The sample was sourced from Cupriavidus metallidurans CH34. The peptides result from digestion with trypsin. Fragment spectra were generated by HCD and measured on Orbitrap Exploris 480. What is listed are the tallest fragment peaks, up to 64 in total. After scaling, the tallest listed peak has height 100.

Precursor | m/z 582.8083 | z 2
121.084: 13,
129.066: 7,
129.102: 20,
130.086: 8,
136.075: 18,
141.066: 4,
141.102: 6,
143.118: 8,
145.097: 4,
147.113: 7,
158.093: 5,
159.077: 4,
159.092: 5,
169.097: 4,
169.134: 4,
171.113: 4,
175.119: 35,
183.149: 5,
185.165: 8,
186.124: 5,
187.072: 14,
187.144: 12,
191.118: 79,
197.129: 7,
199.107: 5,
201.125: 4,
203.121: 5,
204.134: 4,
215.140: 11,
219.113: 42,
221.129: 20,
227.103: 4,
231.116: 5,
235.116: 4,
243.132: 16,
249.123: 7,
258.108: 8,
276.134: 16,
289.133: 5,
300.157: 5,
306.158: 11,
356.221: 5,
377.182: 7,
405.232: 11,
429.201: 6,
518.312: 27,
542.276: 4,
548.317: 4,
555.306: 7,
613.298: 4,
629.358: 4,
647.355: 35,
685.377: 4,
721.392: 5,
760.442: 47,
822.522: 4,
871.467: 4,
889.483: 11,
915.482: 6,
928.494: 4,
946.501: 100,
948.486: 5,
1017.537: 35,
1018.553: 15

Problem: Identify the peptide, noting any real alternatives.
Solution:
- FAGELEIVMR 99%

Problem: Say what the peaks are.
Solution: int AG = 129.066; y1-NH3 = 158.093; int GE-CO = 159.077; y1 = 175.119; int GE = 187.072; a2 = 191.118; int VM-CO = 203.121; int EL-CO = 215.140; b2 = 219.113; int VM = 231.116; int EL = 243.132; int AGE = 258.108; b3 = 276.134; y2-NH3 = 289.133; int GEL = 300.157; y2 = 306.158; int LEI = 356.221; y3 = 405.232; int GELE = 429.201; y4 = 518.312; y5 = 647.355; y6 = 760.442; y7-H2O = 871.467; y7 = 889.483; y8-H2O = 928.494; y8 = 946.501; y9 = 1017.537

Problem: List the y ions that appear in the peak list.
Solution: y1, y2, y3, y4, y5, y6, y7, y8 and y9.

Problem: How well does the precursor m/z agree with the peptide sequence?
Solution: m/z calculated: 582.8077. Resulting error: +1.0 ppm.